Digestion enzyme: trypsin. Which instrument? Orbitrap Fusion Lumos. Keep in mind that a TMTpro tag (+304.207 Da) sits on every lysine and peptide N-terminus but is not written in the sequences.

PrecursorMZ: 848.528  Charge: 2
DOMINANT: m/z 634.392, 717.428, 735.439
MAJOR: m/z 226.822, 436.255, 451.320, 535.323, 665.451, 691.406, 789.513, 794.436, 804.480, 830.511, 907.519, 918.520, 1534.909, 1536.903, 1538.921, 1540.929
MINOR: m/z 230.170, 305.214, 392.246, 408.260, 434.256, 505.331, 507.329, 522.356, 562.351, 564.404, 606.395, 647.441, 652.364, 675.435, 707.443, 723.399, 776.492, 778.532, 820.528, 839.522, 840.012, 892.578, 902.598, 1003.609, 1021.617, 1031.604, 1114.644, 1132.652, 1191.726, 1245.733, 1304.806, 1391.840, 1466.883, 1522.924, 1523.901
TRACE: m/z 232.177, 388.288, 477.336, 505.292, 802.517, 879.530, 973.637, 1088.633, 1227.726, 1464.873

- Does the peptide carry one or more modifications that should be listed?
  No reportable modification.

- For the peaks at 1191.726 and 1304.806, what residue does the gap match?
  Peak-to-peak difference 113.080; matches leucine or isoleucine (L/I), residue mass 113.084.

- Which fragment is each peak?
  305.214 tag ion, 392.246 b(1), 451.320 y(1), 477.336 a(2), 505.331 b(2), 562.351 b(3), 564.404 y(2), 647.441 y(3)-H2O, 665.451 y(3), 675.435 b(4), 778.532 y(4), 804.480 b(5), 839.522 parent-H2O^2, 840.012 parent-NH3^2, 892.578 y(5), 918.520 b(6), 1003.609 y(6)-H2O, 1021.617 y(6), 1031.604 b(7), 1114.644 b(8)-H2O, 1132.652 b(8), 1191.726 y(8), 1227.726 b(9)-H2O, 1245.733 b(9), 1304.806 y(9)

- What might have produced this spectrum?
  SLGLENLTLK
ID confidence: almost certain
Other contenders: none